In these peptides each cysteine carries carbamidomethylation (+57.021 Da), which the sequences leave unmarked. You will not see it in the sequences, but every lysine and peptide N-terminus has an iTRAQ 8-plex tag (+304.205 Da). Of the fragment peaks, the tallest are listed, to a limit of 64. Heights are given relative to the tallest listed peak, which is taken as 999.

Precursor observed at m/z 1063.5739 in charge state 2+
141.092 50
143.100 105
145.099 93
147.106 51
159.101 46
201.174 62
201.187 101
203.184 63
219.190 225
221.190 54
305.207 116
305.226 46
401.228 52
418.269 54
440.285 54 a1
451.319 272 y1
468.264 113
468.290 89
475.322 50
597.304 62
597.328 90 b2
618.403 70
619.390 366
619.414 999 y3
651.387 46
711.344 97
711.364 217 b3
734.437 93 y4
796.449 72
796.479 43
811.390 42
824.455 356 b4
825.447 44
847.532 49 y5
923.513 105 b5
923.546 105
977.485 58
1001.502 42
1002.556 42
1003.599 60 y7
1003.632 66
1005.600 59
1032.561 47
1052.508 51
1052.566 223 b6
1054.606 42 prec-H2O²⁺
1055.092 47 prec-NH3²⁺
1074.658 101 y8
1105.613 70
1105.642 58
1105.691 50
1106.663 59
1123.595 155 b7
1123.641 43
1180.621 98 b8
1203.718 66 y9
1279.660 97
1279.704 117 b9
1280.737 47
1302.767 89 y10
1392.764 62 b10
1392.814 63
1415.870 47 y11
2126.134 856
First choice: YENLVEAGVIDPAK
Estimated confidence: confident
Calculated monoisotopic mass: 2125.1880 Da
Intensity explained: 45%
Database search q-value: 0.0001
Protein: RuBisCO large subunit-binding protein subunit alpha (Ahy_A03g016918, A0A445E4X3)
Protein positions: 603-616
Taxon: Arachis hypogaea
Precursor neutral mass: 2125.133 Da
Order not fixed by the main ion series: Y1-E2, P12-A13

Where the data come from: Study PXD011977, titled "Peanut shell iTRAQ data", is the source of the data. This sample is of Arachis hypogaea origin. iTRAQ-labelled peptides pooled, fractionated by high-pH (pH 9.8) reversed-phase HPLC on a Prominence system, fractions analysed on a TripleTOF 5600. Sample conditions: run type: fraction series; material: shell; extract: high-pH reversed-phase peptide fraction; itraq channels: mixed treatment conditions. The peptides result from digestion with trypsin. Acquisition was done on TripleTOF 5600.